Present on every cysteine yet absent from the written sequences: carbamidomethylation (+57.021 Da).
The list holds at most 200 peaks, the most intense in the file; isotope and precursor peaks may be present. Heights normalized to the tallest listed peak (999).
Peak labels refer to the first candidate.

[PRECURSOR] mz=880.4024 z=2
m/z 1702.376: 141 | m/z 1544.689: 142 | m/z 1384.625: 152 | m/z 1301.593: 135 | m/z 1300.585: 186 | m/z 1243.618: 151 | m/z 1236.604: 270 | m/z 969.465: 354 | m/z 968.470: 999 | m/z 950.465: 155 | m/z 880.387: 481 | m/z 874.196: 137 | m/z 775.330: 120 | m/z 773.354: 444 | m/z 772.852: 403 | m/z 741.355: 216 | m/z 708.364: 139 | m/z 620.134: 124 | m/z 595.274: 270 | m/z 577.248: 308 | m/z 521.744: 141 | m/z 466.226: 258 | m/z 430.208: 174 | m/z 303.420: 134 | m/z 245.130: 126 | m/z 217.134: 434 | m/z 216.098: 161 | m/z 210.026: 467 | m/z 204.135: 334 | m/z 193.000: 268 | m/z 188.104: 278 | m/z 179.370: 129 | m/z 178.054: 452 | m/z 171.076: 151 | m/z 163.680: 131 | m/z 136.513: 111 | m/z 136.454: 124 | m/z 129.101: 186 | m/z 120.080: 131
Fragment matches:
Imm-F	120.080
y1-H2O	129.101
a2	188.104
y2	204.135
b2	216.098
int(PF-CO)	217.134
int(PF)	245.130
int(PFGQ)	430.208
y4	466.226
y5	595.274
y6	708.364
y13++	772.852
y13++ isotope	773.354
y8-H2O	950.465
y8	968.470
y8 isotope	969.465
y11	1300.585
y11 isotope	1301.593
y13	1544.689
First choice: NTPFGQM[Oxidation]PYIEFDGK
Probability correct: 99%
Competing matches: n/a
Elemental formula: C80H114N18O25S; Monoisotopic mass: 1758.7923 Da; Precursor mass error: -1.2 ppm; Backbone bonds with an ion: 7 of 14; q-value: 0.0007; Stretches of unproven order: N1-T2, P3-F4, G5-M7, P8-Y9, F12-D13, G14-K15

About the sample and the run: The digesting enzyme was trypsin. Precursors were fragmented using HCD; instrument: Q Exactive.